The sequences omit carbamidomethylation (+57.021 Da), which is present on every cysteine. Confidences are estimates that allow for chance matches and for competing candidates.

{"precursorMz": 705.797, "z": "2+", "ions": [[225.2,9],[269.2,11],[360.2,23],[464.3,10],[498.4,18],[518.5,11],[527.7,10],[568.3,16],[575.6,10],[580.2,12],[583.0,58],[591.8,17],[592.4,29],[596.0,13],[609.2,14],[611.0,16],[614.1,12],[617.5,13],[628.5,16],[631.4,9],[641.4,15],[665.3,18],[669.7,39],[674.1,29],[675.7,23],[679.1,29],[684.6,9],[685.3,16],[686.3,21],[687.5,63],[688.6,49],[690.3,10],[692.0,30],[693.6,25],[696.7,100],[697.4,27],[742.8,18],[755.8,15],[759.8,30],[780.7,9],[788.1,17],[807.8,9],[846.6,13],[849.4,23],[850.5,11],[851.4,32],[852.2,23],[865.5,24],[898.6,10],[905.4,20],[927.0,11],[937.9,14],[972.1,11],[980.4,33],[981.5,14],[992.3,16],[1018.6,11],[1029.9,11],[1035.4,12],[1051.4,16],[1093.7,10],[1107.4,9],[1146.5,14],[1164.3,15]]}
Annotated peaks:
m/z 518.5: y4+
m/z 851.4: y7+
m/z 980.4: y8+
m/z 1051.4: y9+
m/z 583.0: y10++
m/z 360.2: b3+
m/z 631.4: b6+
m/z 992.3: b9+
m/z 1107.4: b10+
m/z 1146.5: y10-H2O+
m/z 696.7: p-H2O++
m/z 981.5: y8+ iso1
Leading candidate: DMLAEAM(ox)DVDER, 99%
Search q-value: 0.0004

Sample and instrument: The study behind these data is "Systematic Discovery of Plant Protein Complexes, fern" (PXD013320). This one is from Ceratopteris richardii. The sample: run type: fraction series; material: frond extract; extract: native extract, size exclusion chromatography. The proteins had been digested by trypsin. For these measurements the instrument was Orbitrap Fusion. Fragment masses are of low resolution, good to about 0.5 m/z.